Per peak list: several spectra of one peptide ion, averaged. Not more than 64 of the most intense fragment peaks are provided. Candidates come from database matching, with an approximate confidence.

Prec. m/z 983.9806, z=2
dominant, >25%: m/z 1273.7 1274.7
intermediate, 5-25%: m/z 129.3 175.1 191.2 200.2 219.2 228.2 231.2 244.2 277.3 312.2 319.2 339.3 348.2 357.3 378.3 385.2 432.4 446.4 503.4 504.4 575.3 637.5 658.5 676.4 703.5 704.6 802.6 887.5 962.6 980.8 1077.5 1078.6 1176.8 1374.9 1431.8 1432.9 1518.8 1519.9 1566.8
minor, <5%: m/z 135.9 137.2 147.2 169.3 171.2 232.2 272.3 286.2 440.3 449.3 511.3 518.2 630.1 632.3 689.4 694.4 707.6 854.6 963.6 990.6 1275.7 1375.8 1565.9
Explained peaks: 175.1 (y1), 319.2 (y3), 432.4 (y4), 503.4 (y5), 703.5 (y7), 802.6 (y8), 962.6 (y9), 1077.5 (y10), 1176.8 (y11), 1273.7 (y12), 637.5 (y12(2+)), 1374.9 (y13), 1431.8 (y14), 1518.8 (y15), 219.2 (b2), 348.2 (b3), 449.3 (b4), 694.4 (b7), 518.2 (b5-H2O), 575.3 (b6-H2O), 676.4 (b7-H2O), 191.2 (a2), 504.4 (y5 M+1), 704.6 (y7 M+1), 963.6 (y9 M+1), 1078.6 (y10 M+1), 1274.7 (y12 M+1), 1375.8 (y13 M+1), 1432.9 (y14 M+1), 1519.9 (y15 M+1)
Top candidate: AFETSGTPVDC[Carbamidomethyl]VSLALSGR
How sure: 99%
Modifications: carbamidomethylation on C11 | Chemical formula: C83H135N23O30S | Calculated mass: 1965.9466 Da | Bond coverage: 15 of 18 | Stretches of unproven order: A1-F2, S13-L14, S17-G18

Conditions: Sampled organism(s): Zea mays. Fragmentation was carried out by HCD. Fragment tolerance: 0.5 m/z.